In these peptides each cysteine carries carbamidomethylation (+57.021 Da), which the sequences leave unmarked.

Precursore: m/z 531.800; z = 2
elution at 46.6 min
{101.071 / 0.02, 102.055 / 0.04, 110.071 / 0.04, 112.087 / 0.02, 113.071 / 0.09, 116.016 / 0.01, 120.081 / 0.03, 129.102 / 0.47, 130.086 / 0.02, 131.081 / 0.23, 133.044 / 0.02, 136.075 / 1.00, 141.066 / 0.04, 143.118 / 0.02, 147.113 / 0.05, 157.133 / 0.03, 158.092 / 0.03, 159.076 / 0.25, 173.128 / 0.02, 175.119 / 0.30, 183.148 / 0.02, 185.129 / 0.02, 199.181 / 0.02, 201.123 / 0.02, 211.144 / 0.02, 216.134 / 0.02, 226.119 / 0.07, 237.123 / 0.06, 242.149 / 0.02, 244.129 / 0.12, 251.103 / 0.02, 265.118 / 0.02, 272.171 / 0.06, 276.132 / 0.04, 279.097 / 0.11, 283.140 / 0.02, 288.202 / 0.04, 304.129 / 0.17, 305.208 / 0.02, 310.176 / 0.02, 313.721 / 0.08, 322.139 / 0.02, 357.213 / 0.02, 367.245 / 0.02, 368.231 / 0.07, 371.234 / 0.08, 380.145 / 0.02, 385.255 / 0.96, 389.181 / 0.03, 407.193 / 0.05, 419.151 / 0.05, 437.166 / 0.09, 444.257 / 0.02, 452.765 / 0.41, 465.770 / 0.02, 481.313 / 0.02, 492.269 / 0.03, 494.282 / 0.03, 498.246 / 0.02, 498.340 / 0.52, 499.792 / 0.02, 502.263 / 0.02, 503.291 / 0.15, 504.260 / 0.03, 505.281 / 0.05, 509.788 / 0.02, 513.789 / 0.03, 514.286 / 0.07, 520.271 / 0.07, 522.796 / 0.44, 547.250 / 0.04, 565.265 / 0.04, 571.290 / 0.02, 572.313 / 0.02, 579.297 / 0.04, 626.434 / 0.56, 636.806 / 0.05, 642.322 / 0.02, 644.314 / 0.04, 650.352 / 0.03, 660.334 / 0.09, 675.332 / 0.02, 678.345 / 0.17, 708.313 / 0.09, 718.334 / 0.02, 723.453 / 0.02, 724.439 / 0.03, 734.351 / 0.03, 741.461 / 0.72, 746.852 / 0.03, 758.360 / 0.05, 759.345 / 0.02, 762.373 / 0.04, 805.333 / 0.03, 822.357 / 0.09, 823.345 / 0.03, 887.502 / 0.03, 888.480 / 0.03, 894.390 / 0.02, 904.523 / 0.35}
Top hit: GTYDKIPIR - secure
Modified residues: none
Elemental formula: C48H79N13O14
Share of listed intensity explained: 78%
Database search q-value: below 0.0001
Measured neutral mass: 1061.585 Da
Residues the ladder does not order: none
Annotated peaks:
- 175.12: y1
- 288.20: y2
- 385.26: y3
- 498.34: y4
- 626.43: y5
- 313.72: y5++
- 741.46: y6
- 371.23: y6++
- 904.52: y7
- 452.77: y7++
- 503.29: y8++
- 159.08: b2
- 322.14: b3
- 437.17: b4
- 565.27: b5
- 678.35: b6
- 888.48: b8
- 158.09: y1-NH3
- 367.25: y3-H2O
- 368.23: y3-NH3
- 481.31: y4-NH3
- 305.21: y5-NH3++
- 723.45: y6-H2O
- 724.44: y6-NH3
- 887.50: y7-NH3
- 444.26: y7-NH3++
- 494.28: y8-H2O++
- 141.07: b2-H2O
- 304.13: b3-H2O
- 419.15: b4-H2O
- 547.25: b5-H2O
- 660.33: b6-H2O
- 131.08: a2
- 650.35: a6
- 522.80: precursor-H2O++
- 183.15: int. IP-CO
- 211.14: int. IP
- 216.13: int. DK-CO
- 237.12: int. TY-CO
- 244.13: int. DK
- 251.10: int. YD-CO
- 265.12: int. TY
- 279.10: int. YD
- 357.21: int. DKI
- 380.15: int. TYD
- 407.19: int. YDK
- 112.09: immonium R-NH3
- 136.08: immonium Y
Probable second peptide in the scan: AGLNGM(ox)TMPR/2 at m/z 532.25, with b3 242.15, y2 272.17, y4 504.26, y6 708.31, y7 822.36

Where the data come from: Pellets and lyophilized supernatants were lysed in SDS/TEAB, reduced with DTT, alkylated with IAA and trypsin-digested on S-Trap columns. 1D nanoLC-MS/MS ran on a 75 cm C18 column with a 140 min gradient on an Orbitrap Exploris 480, top-15 DDA. Protein cleavage by trypsin. Fragmentation: HCD; instrument: Orbitrap Exploris 480.